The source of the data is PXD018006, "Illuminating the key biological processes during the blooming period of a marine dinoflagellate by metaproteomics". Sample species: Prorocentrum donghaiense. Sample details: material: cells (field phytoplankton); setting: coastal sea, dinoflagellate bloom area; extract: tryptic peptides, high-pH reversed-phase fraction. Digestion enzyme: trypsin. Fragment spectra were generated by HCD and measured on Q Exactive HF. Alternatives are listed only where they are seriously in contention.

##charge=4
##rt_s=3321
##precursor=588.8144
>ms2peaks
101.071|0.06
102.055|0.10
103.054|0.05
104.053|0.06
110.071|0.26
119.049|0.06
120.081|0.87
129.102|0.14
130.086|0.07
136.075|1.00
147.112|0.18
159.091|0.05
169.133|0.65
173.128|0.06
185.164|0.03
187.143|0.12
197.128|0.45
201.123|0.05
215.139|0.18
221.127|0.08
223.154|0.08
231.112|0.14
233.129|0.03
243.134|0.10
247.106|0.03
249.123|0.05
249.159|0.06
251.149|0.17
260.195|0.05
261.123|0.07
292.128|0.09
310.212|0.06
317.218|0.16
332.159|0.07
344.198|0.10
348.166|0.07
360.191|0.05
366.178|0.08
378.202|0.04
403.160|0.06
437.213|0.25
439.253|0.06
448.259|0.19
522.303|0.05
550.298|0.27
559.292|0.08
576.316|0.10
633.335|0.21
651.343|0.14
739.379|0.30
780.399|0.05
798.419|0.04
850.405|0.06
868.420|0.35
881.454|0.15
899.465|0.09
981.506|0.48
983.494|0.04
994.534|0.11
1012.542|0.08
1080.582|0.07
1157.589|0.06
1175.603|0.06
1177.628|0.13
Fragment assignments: 101.071 Q immonium; 102.055 E immonium; 104.053 M immonium; 110.071 H immonium; 120.081 F immonium; 129.102 y1-H2O; 130.086 y1-NH3; 136.075 Y immonium; 147.112 y1; 169.133 int(PV-CO); 187.143 int(LT-CO); 197.128 int(PV); 215.139 int(LT); 221.127 int(TF-CO); 223.154 a2; 231.112 int(TF-H2O); 233.129 int(YP-CO); 243.134 int(IE); 249.123 int(TF); 251.149 b2; 260.195 y2; 261.123 int(YP); 292.128 int(YQ); 310.212 int(PVI); 317.218 y3; 348.166 b3-H2O; 360.191 int(YPV); 366.178 b3; 378.202 int(TLY); 437.213 b4; 439.253 int(PVIE); 448.259 y4; 522.303 a5; 550.298 b5; 559.292 y5-NH3; 576.316 y5; 633.335 b6-H2O; 651.343 b6; 739.379 y6; 780.399 b7-H2O; 798.419 b7; 850.405 y7-H2O; 868.420 y7; 881.454 b8-H2O; 899.465 b8; 981.506 y8; 994.534 b9-H2O; 1012.542 b9; 1080.582 y9; 1157.589 b10-H2O; 1175.603 b10; 1177.628 y10
Assignment: HLDALTFTLYPVIEYQMGLK
Reliability: confident
Elemental formula: C111H170N24O30S
Monoisotopic mass: 2351.2235 Da
Observed mass: 2351.228 Da